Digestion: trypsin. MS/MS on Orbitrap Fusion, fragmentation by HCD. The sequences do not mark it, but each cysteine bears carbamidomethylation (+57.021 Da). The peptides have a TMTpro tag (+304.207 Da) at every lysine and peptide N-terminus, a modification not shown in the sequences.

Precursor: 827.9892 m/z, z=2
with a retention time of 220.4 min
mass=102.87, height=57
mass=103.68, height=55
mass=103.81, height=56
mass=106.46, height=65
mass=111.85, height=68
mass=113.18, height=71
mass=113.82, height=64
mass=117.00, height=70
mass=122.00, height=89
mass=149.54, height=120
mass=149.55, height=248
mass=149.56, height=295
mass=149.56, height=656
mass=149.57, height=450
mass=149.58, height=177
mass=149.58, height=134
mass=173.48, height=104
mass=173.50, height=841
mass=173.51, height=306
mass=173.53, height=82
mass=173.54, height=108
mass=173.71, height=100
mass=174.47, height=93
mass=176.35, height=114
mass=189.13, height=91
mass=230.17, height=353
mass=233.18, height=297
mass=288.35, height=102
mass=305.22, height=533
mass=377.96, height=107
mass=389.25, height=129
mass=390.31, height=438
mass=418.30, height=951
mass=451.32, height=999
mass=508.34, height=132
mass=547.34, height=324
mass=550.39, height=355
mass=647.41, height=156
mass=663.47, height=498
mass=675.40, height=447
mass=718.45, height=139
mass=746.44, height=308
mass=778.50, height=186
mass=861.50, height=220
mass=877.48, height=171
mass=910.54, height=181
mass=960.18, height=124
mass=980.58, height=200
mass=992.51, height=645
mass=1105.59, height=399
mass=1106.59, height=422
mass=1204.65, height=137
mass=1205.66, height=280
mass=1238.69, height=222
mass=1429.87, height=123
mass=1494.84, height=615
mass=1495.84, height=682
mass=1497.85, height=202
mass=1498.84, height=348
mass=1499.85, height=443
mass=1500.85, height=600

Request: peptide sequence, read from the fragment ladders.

Taking the precursor at m/z 827.9892 with its charge of 2+, we get a neutral mass of 1653.964 Da.

With water plus a proton (19.018) as the starting point, the y ladder from the C-terminus reads:
y1 451.32: +432.30 = K(+304.21)
y2 550.39: +99.07 = V
y3 663.47: +113.08 = L/I
y4 778.50: +115.03 = D
y6 980.58: +202.08 = a gap that may be A + M, or T + T (this step gives no order)
Delta mass, final y ion to intact peptide (MH+): 674.39 = a gap that this step does not resolve

b series, reading in from the N-terminus, initial value a proton (1.007):
b1 418.30: +417.29 = L/I with the terminal +304.21
b2 547.34: +129.04 = E
b3 675.40: +128.06 = Q
b4 746.44: +71.04 = A
b5 877.48: +131.04 = M
b6 992.51: +115.03 = D
b7 1105.59: +113.08 = L/I
b8 1204.65: +99.06 = V
Gap between the last b ion and the whole peptide (MH+, less water): 432.31 = K(+304.21)

IEQAMDLVK is the matched peptide, and its calculated mass is 1653.962 Da. The steps do not tell L from I, so the letters chosen there are not shown by the ladders.

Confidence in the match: 99%
What each peak is: {"tag ion": 305.22, "a1": 390.31, "b1": 418.30, "y1": 451.32, "b2": 547.34, "y2": 550.39, "a3": 647.41, "y3": 663.47, "b3": 675.40, "a4": 718.45, "b4": 746.44, "y4": 778.50, "b5": 877.48, "y6": 980.58, "b6": 992.51, "b7": 1105.59, "b7 isotope": 1106.59, "b8": 1204.65}